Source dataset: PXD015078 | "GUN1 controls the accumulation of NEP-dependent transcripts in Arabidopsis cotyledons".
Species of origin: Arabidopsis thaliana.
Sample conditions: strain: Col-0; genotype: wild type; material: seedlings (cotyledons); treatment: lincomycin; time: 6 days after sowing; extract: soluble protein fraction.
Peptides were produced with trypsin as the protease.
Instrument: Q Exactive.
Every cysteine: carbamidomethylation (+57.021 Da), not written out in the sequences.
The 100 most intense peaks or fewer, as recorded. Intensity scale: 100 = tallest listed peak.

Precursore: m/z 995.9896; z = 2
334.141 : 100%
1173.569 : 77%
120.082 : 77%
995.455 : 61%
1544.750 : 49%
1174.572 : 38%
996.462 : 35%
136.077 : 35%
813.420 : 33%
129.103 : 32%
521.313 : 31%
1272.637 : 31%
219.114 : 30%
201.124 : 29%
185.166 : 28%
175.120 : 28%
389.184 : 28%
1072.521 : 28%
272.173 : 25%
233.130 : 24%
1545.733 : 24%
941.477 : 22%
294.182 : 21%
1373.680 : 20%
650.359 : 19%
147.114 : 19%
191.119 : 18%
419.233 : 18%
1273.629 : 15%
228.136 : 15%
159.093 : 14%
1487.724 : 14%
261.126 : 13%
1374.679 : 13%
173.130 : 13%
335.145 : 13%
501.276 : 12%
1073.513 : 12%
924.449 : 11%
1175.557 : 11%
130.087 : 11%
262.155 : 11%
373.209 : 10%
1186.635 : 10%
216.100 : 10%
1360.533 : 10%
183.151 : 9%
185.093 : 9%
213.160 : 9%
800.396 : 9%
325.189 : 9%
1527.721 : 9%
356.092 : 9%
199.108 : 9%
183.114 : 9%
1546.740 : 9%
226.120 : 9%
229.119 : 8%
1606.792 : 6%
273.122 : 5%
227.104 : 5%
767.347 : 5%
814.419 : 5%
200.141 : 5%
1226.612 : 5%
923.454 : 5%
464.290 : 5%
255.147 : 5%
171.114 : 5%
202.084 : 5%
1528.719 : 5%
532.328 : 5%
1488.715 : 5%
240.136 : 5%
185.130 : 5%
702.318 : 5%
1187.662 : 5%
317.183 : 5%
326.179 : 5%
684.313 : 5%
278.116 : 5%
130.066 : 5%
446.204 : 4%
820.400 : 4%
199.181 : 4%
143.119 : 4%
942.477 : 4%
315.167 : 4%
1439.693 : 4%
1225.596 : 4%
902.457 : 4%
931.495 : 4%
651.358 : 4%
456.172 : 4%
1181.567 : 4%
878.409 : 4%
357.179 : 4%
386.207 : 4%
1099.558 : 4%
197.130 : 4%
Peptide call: FADIGNTVTMQYEGGIFK
Match probability: 99%
Monoisotopic mass: 1989.9506 Da; Intensity explained: 60%; Bonds covered: 15 of 17; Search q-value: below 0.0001; Residues whose order the peaks leave open: F1-A2, G15-I16
Ions assigned: 147.11 [y1], 294.18 [y2], 464.29 [y4], 521.31 [y5], 650.36 [y6], 813.42 [y7], 941.48 [y8], 1072.52 [y9], 1173.57 [y10], 1272.64 [y11], 1373.68 [y12], 1487.72 [y13], 1544.75 [y14], 219.11 [b2], 334.14 [b3], 129.10 [y1-H2O], 130.09 [y1-NH3], 924.45 [y8-NH3], 1527.72 [y14-NH3], 702.32 [b7-NH3], 800.40 [b8-H2O], 191.12 [a2], 143.12 [internal IG-CO], 171.11 [internal IG], 173.13 [internal TV-CO], 183.11 [internal TV-H2O], 201.12 [internal TV], 216.10 [internal NT], 228.14 [internal GGI], 229.12 [internal DI], 273.12 [internal GNT], 315.17 [internal NTV], 357.18 [internal ADIG], 386.21 [internal IGNT], 120.08 [imm(F)], 136.08 [imm(Y)], 335.15 [b3 M+1], 651.36 [y6 M+1], 814.42 [y7 M+1], 942.48 [y8 M+1], 1174.57 [y10 M+1], 1374.68 [y12 M+1], 1488.72 [y13 M+1], 1528.72 [y14-NH3 M+1]